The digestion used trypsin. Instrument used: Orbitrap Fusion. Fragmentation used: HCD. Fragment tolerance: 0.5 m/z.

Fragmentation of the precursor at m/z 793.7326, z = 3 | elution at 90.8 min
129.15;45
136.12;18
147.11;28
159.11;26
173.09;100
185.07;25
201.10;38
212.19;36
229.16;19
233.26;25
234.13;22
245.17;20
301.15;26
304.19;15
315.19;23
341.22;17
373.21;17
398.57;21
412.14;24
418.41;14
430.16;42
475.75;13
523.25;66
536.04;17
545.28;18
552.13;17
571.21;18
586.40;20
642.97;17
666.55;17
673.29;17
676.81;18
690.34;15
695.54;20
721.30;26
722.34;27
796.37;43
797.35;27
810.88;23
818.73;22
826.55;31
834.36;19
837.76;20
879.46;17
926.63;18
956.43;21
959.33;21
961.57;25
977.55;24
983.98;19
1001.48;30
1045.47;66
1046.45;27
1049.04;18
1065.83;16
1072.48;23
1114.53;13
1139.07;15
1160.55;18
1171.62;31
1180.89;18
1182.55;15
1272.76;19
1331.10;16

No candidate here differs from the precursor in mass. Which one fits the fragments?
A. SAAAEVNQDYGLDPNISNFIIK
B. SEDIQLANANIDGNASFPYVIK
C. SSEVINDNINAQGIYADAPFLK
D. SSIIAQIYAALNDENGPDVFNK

Answer: A
b and y ions with a match: 13 for A, 1 for B, 3 for C and 3 for D.

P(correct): 99%
Marked peaks:
y9(2+) 523.25
y9 1045.47
y1-18 129.15
b5 430.16
b3-18 212.19
y1 147.11
y9+i 1046.45
y6 721.30
b2 159.11
b4 301.15
b5-18 412.14
y7 834.36
immonium Y 136.12
y10 1160.55
y3 373.21